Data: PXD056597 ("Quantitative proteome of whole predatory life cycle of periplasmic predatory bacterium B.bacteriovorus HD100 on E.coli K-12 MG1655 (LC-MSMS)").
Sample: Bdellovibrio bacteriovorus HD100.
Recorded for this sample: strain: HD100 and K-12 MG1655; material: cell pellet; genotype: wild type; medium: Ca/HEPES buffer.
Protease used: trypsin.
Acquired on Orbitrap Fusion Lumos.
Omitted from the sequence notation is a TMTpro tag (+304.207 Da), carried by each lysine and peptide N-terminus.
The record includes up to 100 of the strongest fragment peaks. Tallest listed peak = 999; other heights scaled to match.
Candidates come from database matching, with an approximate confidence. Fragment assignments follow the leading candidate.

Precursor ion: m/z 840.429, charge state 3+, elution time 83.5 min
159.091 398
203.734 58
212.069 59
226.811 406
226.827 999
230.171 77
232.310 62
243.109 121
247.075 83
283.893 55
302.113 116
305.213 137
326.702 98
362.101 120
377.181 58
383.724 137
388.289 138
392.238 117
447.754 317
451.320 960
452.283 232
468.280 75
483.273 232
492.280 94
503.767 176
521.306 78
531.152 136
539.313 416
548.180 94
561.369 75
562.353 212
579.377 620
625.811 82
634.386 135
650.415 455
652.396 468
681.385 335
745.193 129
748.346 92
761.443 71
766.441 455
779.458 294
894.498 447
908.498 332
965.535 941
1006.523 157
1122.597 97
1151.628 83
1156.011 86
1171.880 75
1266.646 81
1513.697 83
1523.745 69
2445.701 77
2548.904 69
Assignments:
451.320 y1 +K
579.377 y2 +Q
650.415 y3 +A
779.458 y4 +E
908.498 y5 +E
1122.597 y7 +DV
452.283 b1 +F
539.313 b2 +S
652.396 b3 +I
766.441 b4 +N
894.498 b5 +Q
965.535 b6 +A
1151.628 b7 +W
1266.646 b8 +D
561.369 y2-H2O
562.353 y2-NH3
761.443 y4-H2O
521.306 b2-H2O
634.386 b3-H2O
243.109 internal-NQ
247.075 internal-DM
302.113 internal-WD
362.101 internal-DMD
548.180 internal-WDMD
159.091 W immonium
305.213 whole tag
Matches:
1. FSINQAWDMDVEEAQK 99%
Modifications: only the fixed ones | Chemical formula: C99[13C]14H173N23[15N]4O35S | Monoisotopic mass: 2518.2659 Da | Explained intensity: 62% | Species: Bdellovibrio bacteriovorus | Precursor neutral mass: 2518.265 Da | Order not fixed by the main ion series: D10-V11